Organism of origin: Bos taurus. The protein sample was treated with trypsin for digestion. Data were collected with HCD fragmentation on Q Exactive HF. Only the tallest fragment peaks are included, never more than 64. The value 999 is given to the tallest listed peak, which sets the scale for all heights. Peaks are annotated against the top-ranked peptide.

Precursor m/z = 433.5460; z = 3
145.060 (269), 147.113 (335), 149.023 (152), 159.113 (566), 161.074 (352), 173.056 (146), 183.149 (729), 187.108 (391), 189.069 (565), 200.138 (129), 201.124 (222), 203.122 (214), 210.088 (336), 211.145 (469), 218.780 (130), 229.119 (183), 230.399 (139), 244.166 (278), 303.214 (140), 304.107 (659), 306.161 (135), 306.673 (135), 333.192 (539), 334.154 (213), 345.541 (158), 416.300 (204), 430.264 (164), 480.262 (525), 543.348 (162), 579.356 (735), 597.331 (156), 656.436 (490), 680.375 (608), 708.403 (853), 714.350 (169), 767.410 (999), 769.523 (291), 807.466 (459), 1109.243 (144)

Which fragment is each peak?
147.113,y1
303.214,y2
416.300,y3
579.356,y4
708.403,y5
807.466,y6
173.056,b2
200.138,y3-NH3^2+
145.060,a2

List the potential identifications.
DGMGMVEYLRK - 0.99

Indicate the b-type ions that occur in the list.
b2.